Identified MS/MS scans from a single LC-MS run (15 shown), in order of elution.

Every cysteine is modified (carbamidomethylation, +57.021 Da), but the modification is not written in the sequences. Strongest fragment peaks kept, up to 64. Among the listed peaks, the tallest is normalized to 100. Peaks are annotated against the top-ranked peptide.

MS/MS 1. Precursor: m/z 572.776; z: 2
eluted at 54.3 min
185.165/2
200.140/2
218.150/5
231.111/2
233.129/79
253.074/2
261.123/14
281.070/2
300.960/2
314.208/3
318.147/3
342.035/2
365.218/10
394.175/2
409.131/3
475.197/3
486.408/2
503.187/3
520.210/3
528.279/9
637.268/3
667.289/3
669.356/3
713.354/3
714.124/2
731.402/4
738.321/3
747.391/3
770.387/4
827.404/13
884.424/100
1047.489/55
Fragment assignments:
200.140 → y2-H2O
218.150 → y2
233.129 → a2
261.123 → b2
318.147 → b3
365.218 → y3
528.279 → y4
713.354 → y6
770.387 → y7
827.404 → y8
884.424 → y9
1047.489 → y10
Proposed peptide: PYGGGGQYFAK 99%
Modifications: none

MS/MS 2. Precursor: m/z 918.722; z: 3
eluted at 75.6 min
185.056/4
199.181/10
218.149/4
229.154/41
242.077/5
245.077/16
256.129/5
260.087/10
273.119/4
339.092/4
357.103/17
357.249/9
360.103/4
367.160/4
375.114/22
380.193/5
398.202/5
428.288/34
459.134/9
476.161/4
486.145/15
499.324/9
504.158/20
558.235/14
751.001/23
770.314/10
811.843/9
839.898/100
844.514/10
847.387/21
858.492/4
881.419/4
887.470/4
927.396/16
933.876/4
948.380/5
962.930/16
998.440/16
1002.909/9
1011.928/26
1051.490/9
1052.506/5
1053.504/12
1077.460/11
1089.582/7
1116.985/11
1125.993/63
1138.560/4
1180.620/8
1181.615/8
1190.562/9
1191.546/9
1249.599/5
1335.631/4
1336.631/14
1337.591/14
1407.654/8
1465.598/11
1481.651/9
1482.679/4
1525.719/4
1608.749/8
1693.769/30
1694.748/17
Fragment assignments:
229.154 → y2
242.077 → b3-H2O
245.077 → internal DE
256.129 → internal PGT
260.087 → b3
273.119 → internal NTG
357.103 → b4-H2O
357.249 → y3
375.114 → b4
398.202 → internal PGTAA
476.161 → a5
486.145 → b5-H2O
504.158 → b5
558.235 → internal PGTAAC
847.387 → y15 2+
927.396 → y16 2+
962.930 → y17 2+
998.440 → y18 2+
1053.504 → y9
1077.460 → y20 2+
1116.985 → y21-H2O 2+
1125.993 → y21 2+
1190.562 → y10
1407.654 → y12-NH3
1693.769 → y15
Proposed peptide: DGSDEPGTAACPN[Deamidated]GSFHCTNTGYKPL 85%
Modifications: deamidation on N13 | Protein match: Glucosidase 2 subunit beta (PRKCSH, P14314)

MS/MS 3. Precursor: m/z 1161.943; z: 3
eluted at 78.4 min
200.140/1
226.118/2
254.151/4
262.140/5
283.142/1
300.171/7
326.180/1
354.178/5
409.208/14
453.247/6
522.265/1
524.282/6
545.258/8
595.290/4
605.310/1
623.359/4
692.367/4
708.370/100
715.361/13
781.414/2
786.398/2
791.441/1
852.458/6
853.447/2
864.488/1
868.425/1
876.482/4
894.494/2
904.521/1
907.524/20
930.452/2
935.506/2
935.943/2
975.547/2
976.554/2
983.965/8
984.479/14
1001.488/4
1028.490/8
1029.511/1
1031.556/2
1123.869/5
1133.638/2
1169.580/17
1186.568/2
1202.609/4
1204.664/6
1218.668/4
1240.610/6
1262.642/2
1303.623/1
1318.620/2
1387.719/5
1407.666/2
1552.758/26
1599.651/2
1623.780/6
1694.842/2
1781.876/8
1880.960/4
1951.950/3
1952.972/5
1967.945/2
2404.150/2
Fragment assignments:
226.118 → internal PAG
283.142 → internal PAGG
354.178 → internal PAGGA
453.247 → internal PAGGAV
715.361 → y7
786.398 → y8
930.452 → y10
1001.488 → y11
1169.580 → y13
1202.609 → y29 2+
1240.610 → y14
1387.719 → y33 2+
1552.758 → y18
1694.842 → y20
1781.876 → y21
Proposed peptide: [Acetyl]-IAQGIGKLASVPAGGAVAVSAAPGSAAPAAGSAPAAAEEK 90%
Modifications: acetylation on the N-terminus | Protein match: Large ribosomal subunit protein P2 (RPLP2, P05387)

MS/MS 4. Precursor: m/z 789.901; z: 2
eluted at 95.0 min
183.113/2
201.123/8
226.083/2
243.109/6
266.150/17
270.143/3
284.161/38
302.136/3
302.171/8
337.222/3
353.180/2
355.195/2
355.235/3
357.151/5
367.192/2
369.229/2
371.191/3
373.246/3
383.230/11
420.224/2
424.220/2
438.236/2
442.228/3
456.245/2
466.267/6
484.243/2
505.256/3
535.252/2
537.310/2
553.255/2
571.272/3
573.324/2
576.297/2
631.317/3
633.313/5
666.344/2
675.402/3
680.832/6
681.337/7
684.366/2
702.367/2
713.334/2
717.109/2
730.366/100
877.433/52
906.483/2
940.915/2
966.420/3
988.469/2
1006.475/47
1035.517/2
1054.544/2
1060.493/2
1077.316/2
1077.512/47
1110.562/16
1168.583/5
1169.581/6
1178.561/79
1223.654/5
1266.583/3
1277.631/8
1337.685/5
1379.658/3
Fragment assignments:
183.113 → b2-H2O
201.123 → b2
284.161 → b3-H2O
302.136 → internal TAQ[Deamidated]
302.171 → b3
383.230 → b4-H2O
505.256 → y4
573.324 → b6
576.297 → y5
633.313 → y6
680.832 → y13-H2O 2+
681.337 → y13-H2O 2+ iso1
702.367 → b7
713.334 → y7-NH3
730.366 → y7
877.433 → y8
1006.475 → y9
1060.493 → y10-NH3
1077.512 → y10
1178.561 → y11
1277.631 → y12
Proposed peptide: LSTVTAQ[Deamidated]FPGACGLR 99%
Modifications: deamidation on Q7 | Protein match: TAR DNA-binding protein 43 (TARDBP, Q13148)

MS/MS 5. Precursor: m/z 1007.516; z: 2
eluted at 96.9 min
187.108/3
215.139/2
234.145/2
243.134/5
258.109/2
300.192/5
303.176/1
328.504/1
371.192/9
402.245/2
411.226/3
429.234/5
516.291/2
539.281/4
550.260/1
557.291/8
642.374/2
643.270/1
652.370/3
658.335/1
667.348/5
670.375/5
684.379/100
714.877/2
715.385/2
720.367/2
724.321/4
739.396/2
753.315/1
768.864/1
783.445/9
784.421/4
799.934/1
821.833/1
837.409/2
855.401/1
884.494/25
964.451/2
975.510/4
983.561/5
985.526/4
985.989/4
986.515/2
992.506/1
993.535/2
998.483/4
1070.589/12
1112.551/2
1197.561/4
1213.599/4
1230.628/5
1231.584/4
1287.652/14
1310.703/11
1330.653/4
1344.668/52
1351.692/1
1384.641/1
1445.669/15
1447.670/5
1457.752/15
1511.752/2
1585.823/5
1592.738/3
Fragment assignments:
187.108 → b2
215.139 → internal LQ[Deamidated]-CO
243.134 → internal LQ[Deamidated]
258.109 → internal Q[Deamidated]Q
300.192 → b3
303.176 → y2
371.192 → internal LQ[Deamidated]Q
402.245 → y3
411.226 → b4-H2O
429.234 → b4
516.291 → y4
539.281 → b5-H2O
557.291 → b5
652.370 → b6-H2O
667.348 → y6-NH3
670.375 → b6
684.379 → y6
720.367 → y14-H2O 2+
783.445 → y7
784.421 → b8
884.494 → y8
983.561 → y9
1070.589 → y10
1112.551 → b11-H2O
1213.599 → b12-H2O
1230.628 → y11
1231.584 → b12
1287.652 → y12
1330.653 → b13
1344.668 → y13
1457.752 → y14
1585.823 → y15
Proposed peptide: SVLQ[Deamidated]QIGGCSVTVPANVQR 99%
Modifications: deamidation on Q4 | Protein match: Aminoacyl tRNA synthase complex-interacting multifunctional protein 2 (AIMP2, Q13155)

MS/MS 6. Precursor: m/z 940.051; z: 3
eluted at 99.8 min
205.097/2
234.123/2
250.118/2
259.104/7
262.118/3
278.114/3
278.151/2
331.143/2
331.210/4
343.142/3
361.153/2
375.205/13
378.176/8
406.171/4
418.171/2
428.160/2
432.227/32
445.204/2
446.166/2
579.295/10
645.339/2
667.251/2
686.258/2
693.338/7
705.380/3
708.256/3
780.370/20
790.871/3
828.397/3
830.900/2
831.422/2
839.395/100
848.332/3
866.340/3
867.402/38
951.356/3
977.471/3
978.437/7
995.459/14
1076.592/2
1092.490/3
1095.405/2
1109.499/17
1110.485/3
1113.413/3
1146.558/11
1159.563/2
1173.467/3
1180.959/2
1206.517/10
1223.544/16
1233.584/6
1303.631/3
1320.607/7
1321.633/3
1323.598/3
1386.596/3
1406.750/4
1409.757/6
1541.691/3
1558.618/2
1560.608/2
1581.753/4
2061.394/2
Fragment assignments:
205.097 → internal FG
234.123 → internal NF-CO
250.118 → internal YN-CO
259.104 → b3
262.118 → internal NF
278.114 → internal YN
278.151 → y2
375.205 → y3
378.176 → a4
406.171 → b4
432.227 → y4
446.166 → b5-NH3
579.295 → y5
693.338 → y6
780.370 → y7
866.340 → b10-H2O
867.402 → y8
978.437 → y9-NH3
995.459 → y9
1095.405 → b12-H2O
1109.499 → y10
1113.413 → b12
1206.517 → y11-NH3
1223.544 → y11
1386.596 → y12
Proposed peptide: GSNFGGGGSYNDFGN[Deamidated]YNNQSSNFGPMK 85%; else GSNFGGGGSYN[Deamidated]DFGNYNNQSSNFGPMK 5%
The peaks do not settle the modification site.
Modifications: deamidation on N15

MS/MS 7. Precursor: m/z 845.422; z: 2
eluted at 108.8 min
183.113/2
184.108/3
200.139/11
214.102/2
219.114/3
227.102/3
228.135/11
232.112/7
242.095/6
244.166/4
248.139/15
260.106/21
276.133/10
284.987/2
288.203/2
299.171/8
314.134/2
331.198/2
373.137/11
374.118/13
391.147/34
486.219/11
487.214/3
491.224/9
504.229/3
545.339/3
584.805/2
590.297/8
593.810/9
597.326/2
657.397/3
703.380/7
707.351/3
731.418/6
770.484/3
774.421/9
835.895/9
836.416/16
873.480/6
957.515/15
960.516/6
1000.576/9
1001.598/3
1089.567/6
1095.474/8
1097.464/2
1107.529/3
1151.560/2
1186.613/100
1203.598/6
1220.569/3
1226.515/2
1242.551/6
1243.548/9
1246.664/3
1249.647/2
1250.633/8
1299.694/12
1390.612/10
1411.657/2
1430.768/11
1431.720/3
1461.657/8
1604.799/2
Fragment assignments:
227.102 → internal PE
232.112 → a2
242.095 → b2-H2O
244.166 → y2
260.106 → b2
314.134 → internal PES
331.198 → y3
373.137 → b3-H2O
374.118 → b3-NH3
391.147 → b3
486.219 → b4-H2O
491.224 → y4
504.229 → b4
584.805 → y11-H2O 2+
590.297 → y5
593.810 → y11 2+
597.326 → internal PESVAI
703.380 → y6
774.421 → y7
836.416 → p-H2O 2+
873.480 → y8
960.516 → y9
1089.567 → y10
1186.613 → y11
1299.694 → y12
Proposed peptide: QMMLPESVAIVCSPK 99%
Modifications: only the fixed ones | Protein match: STAM-binding protein (STAMBP, O95630)

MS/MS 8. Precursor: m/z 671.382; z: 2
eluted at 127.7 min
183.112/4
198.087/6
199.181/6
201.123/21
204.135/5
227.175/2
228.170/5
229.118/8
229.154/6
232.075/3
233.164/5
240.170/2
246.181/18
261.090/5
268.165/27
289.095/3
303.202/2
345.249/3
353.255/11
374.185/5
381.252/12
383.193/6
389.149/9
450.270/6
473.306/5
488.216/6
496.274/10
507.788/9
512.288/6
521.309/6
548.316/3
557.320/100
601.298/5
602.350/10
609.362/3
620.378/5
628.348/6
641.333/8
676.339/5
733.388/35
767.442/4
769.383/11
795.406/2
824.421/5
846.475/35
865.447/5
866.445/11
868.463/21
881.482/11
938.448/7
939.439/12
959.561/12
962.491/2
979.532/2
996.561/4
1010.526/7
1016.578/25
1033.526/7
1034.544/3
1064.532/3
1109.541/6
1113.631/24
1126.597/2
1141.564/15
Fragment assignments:
199.181 → internal LI-CO
201.123 → a2
227.175 → internal LI
228.170 → y2-H2O
229.118 → b2
229.154 → y2-NH3
246.181 → y2
261.090 → internal ME
268.165 → internal PGL
345.249 → y3
381.252 → internal PGLI
383.193 → b4
389.149 → internal MEQ
473.306 → y4
488.216 → internal MEQV
496.274 → b5
512.288 → internal PGLIM
548.316 → y10-H2O 2+
557.320 → y10 2+
602.350 → y5
609.362 → b6
641.333 → internal PGLIME
733.388 → y6
846.475 → y7
959.561 → y8
1016.578 → y9
1113.631 → y10
Proposed peptide: LDPGLIMEQVKV 99%
Modifications: none | Protein match: Mitochondrial import inner membrane translocase subunit Tim13 (TIMM13, Q9Y5L4)

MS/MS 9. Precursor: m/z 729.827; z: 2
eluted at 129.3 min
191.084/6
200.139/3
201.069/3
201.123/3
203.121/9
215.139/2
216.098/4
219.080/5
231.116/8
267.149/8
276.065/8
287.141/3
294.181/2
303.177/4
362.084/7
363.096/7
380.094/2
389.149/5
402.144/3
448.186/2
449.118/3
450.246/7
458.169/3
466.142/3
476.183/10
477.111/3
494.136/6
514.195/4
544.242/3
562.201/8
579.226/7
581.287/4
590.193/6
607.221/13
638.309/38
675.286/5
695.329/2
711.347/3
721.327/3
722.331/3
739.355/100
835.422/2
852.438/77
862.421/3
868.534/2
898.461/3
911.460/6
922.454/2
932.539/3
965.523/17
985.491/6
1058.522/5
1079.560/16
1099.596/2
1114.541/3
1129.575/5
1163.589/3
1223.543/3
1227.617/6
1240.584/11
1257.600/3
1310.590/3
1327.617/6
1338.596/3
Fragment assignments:
191.084 → a2
201.069 → b2-H2O
215.139 → internal IT
219.080 → b2
276.065 → internal CN[Deamidated]
303.177 → y2
363.096 → internal SCN[Deamidated]
389.149 → internal CN[Deamidated]L
450.246 → y3
466.142 → a4
476.183 → internal SCN[Deamidated]L
477.111 → b4-NH3
494.136 → b4
579.226 → a5
581.287 → y4
590.193 → b5-NH3
607.221 → b5
638.309 → y5
722.331 → y6-NH3
739.355 → y6
852.438 → y7
965.523 → y8
1223.543 → y10-NH3
1240.584 → y10
1310.590 → y11-NH3
1327.617 → y11
Proposed peptide: MSCN[Deamidated]LITGMFQR 99%
Modifications: deamidation on N4 | Protein match: Elongation factor 1-gamma (EEF1G, P26641)

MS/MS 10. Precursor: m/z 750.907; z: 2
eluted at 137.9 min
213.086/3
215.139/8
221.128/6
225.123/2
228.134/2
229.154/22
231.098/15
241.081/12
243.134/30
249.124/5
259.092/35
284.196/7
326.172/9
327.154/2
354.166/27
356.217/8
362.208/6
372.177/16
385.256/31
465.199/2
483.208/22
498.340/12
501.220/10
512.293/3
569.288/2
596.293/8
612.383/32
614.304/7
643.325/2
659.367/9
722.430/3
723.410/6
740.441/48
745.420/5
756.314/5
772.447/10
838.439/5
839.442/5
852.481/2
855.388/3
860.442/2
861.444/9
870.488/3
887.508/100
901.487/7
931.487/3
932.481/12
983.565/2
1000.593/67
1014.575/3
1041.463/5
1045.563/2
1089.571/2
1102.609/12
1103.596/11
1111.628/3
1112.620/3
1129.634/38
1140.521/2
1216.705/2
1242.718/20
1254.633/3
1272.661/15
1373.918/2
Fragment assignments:
215.139 → internal Q[Deamidated]L-CO
228.134 → internal NI
229.154 → y2
231.098 → a2
241.081 → b2-H2O
243.134 → internal Q[Deamidated]L
259.092 → b2
354.166 → b3-H2O
356.217 → internal LEL
362.208 → y6-NH3 2+
372.177 → b3
385.256 → y3
483.208 → b4-H2O
498.340 → y4
501.220 → b4
512.293 → internal QNIR
596.293 → b5-H2O
612.383 → y5
614.304 → b5
723.410 → y6-NH3
740.441 → y6
870.488 → y7-NH3
887.508 → y7
983.565 → y8-NH3
1000.593 → y8
1111.628 → y9-H2O
1112.620 → y9-NH3
1129.634 → y9
1242.718 → y10
1272.661 → b10
Proposed peptide: EQ[Deamidated]LELFQNIRPL 99%
Modifications: deamidation on Q2 | Protein match: GTP-binding protein 4 (GTPBP4, Q9BZE4)

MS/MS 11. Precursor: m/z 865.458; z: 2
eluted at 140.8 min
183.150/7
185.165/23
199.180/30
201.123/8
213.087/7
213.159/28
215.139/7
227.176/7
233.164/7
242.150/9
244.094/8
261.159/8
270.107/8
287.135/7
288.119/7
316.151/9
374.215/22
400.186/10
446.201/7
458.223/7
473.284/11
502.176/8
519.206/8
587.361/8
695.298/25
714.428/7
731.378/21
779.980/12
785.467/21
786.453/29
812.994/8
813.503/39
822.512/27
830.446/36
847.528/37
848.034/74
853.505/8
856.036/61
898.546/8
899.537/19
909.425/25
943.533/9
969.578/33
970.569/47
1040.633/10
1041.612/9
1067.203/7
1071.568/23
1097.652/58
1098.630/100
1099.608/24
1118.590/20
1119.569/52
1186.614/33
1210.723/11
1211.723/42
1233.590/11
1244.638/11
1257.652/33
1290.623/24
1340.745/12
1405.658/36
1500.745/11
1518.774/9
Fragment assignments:
242.150 → internal LGA
244.094 → b3-H2O
374.215 → y3
458.223 → internal SQEL
473.284 → y4
502.176 → b5-NH3
519.206 → b5
786.453 → y7
899.537 → y8
970.569 → y9
1041.612 → y10
1098.630 → y11
1211.723 → y12
1257.652 → b13
1340.745 → y13
Proposed peptide: SSSQELGAALAQ[Deamidated]LVAQR 98%
Modifications: deamidation on Q12 | Protein match: 6-phosphogluconolactonase (PGLS, O95336)

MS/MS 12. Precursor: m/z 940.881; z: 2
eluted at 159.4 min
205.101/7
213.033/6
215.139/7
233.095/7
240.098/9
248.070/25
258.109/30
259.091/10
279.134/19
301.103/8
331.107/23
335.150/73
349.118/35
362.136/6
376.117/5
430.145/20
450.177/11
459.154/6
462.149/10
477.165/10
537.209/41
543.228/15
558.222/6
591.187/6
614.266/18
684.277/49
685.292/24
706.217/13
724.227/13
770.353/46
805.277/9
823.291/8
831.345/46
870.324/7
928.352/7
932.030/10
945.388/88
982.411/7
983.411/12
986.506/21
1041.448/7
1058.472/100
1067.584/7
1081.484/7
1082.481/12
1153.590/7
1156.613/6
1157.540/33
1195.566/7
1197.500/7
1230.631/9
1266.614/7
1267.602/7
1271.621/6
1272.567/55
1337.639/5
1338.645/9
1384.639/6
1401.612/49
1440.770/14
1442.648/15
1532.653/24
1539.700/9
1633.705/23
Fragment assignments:
205.101 → internal TM-CO
233.095 → internal TM
248.070 → b2
331.107 → b3-H2O
335.150 → y2
349.118 → b3
362.136 → internal TME
376.117 → internal MED
450.177 → y3
462.149 → b4-H2O
477.165 → internal TMED
537.209 → y4
591.187 → b5-H2O
684.277 → y5
706.217 → b6-H2O
724.227 → b6
823.291 → b7
831.345 → y6
945.388 → y7
1041.448 → y8-NH3
1058.472 → y8
1157.540 → y9
1197.500 → b10
1272.567 → y10
1401.612 → y11
1532.653 → y12
1633.705 → y13
Proposed peptide: SCTMEDVLNFFSDCR 99%
Modifications: only the fixed ones | Protein match: G-rich sequence factor 1 (GRSF1, Q12849)

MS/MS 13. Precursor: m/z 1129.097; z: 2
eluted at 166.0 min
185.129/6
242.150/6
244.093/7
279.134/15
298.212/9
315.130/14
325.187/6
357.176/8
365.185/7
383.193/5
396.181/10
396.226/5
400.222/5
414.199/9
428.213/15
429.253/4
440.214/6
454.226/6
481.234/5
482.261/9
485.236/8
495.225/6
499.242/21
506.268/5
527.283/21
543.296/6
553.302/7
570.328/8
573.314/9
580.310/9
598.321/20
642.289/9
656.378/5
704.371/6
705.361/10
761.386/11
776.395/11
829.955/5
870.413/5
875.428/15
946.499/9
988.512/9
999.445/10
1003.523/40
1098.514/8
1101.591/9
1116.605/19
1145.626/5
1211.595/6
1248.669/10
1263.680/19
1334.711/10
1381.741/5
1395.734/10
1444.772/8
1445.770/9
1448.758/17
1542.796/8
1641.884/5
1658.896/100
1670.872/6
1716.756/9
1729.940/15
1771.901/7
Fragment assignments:
185.129 → internal LA
242.150 → b3
244.093 → internal AGD
315.130 → internal AAGD
325.187 → internal PIN
357.176 → internal QEV
396.226 → internal APIN
414.199 → b5
428.213 → internal AQEV
506.268 → y4
527.283 → b6
543.296 → internal PINAF
570.328 → a7
580.310 → b7-H2O
598.321 → b7
656.378 → internal PINAFI
705.361 → y6
776.395 → y7
829.955 → y16 2+
946.499 → y9
1003.523 → y10
1116.605 → y11
1263.680 → y12
1334.711 → y13
1448.758 → y14
1641.884 → y16-NH3
1658.896 → y16
1729.940 → y17
Proposed peptide: VAAGDLAPINAFIGGLAAQEVMK selected as M+1 90%
Modifications: none | Protein match: Ubiquitin-like modifier-activating enzyme 1 (UBA1, P22314)

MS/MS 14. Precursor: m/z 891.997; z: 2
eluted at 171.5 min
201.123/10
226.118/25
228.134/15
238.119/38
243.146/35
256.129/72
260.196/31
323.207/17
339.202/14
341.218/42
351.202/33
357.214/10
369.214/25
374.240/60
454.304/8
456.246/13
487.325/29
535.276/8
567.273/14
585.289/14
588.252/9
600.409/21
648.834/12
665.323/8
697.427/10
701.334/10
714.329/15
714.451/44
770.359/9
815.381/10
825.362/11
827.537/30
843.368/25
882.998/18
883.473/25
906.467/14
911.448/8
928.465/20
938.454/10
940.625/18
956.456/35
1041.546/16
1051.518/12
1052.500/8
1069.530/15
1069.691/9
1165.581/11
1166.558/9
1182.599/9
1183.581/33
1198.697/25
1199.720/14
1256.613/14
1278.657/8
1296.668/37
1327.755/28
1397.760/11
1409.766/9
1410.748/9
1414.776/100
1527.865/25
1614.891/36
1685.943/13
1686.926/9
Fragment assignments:
201.123 → internal SI
228.134 → a3
238.119 → b3-H2O
243.146 → internal NK
256.129 → b3
260.196 → y2
341.218 → a4
351.202 → b4-H2O
357.214 → y3-NH3
369.214 → b4
374.240 → y3
454.304 → internal LLNL
456.246 → b5
487.325 → y4
567.273 → b6-H2O
585.289 → b6
600.409 → y5
697.427 → y6-NH3
714.329 → b7
714.451 → y6
815.381 → a8
825.362 → b8-H2O
827.537 → y7
843.368 → b8
882.998 → p-H2O 2+
883.473 → p-NH3 2+
928.465 → a9
938.454 → b9-H2O
940.625 → y8
956.456 → b9
1041.546 → a10
1051.518 → b10-H2O
1069.530 → b10
1165.581 → b11-H2O
1166.558 → b11-NH3
1183.581 → b11
1198.697 → y10
1278.657 → b12-H2O
1296.668 → b12
1327.755 → y11
1397.760 → y12-NH3
1409.766 → b13
1414.776 → y12
1527.865 → y13
1614.891 → y14
1685.943 → y15
Proposed peptide: PASISEEELLNLINKL 99%
Modifications: none | Protein match: Bifunctional methylenetetrahydrofolate dehydrogenase/cyclohydrolase, mitochondrial (MTHFD2, P13995)

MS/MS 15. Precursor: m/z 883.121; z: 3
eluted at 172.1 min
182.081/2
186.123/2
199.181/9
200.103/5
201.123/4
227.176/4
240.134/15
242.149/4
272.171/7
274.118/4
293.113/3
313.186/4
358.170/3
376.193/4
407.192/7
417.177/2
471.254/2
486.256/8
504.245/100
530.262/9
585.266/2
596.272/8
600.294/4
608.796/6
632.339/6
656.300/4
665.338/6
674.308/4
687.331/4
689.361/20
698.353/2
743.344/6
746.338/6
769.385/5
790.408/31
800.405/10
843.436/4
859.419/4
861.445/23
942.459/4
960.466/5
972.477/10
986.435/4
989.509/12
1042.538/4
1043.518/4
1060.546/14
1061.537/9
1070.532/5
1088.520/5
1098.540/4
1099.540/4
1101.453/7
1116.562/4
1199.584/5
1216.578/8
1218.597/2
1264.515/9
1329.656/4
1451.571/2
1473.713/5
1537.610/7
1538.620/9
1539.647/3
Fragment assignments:
182.081 → y1
186.123 → internal GK
200.103 → internal AQ
201.123 → internal LS
240.134 → b3-H2O
242.149 → internal QL
293.113 → y2-NH3
313.186 → internal QLA
358.170 → internal TQQ
407.192 → y3
417.177 → internal PDGF
471.254 → internal LTQQ
486.256 → y9-H2O 2+
504.245 → y4
530.262 → internal PDGFL
632.339 → y5
656.300 → b7-H2O
674.308 → b7
689.361 → y6
769.385 → b8-H2O
790.408 → y7
843.436 → y8-H2O
861.445 → y8
972.477 → y9-NH3
989.509 → y9
1042.538 → y10-H2O
1043.518 → y10-NH3
1060.546 → y10
1098.540 → b11-H2O
1099.540 → b11-H2O iso1
1116.562 → b11
1199.584 → b12-H2O
1473.713 → b14
Proposed peptide: ASVPDGFLSELTQQLAQATGKPPQY selected as M+1 90%
Modifications: none | Protein match: Macrophage migration inhibitory factor (MIF, P14174)

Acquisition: Taxonomy: Homo sapiens. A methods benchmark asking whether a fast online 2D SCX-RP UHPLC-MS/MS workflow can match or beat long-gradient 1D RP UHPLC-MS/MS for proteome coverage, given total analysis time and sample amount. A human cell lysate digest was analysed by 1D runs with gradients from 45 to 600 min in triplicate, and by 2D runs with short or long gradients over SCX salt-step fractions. Experimental condition: run type: fraction series; material: cell lysate tryptic digest; method: 2D SCX-RP UHPLC-MS/MS, long gradients; fraction: SCX 20 mM salt step. Dissociation method: HCD.